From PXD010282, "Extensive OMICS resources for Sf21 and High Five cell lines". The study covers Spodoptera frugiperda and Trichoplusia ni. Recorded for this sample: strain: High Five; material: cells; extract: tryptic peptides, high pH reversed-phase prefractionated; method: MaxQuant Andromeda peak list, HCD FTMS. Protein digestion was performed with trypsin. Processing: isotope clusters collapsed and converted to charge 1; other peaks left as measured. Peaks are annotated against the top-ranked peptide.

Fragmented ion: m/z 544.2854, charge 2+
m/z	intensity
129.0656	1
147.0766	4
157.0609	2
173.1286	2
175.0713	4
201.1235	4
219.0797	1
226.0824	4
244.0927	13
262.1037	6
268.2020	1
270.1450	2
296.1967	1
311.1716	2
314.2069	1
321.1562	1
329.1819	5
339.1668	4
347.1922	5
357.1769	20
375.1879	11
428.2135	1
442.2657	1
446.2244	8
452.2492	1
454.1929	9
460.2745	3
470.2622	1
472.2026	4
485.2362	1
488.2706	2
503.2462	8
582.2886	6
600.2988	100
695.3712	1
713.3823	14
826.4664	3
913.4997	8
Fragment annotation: y4 446.22, y5 503.25, y6 600.30, y7 713.38, y8 826.47, y9 913.50, b2 175.07, b3 262.10, b4 375.19, b5 488.27, y4-H2O 428.21, y5-H2O 485.24, y6-H2O 582.29, y7-H2O 695.37, b2-H2O 157.06, b3-H2O 244.09, b4-H2O 357.18, b5-H2O 470.26, a2 147.08, a4 347.19, a5 460.27, int. SL-CO 173.13, int. SL 201.12, int. SLI-H2O 296.20, int. SLI 314.21, int. PGPS 339.17, int. PGPSD 454.19
Possible peptides:
#1 SSSLIPGPSDK 99%
PTMs: none | Molecular formula: C46H78N12O18 | Share of listed intensity explained: 91% | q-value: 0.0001 | Species: Trichoplusia ni | Observed mass: 1086.556 Da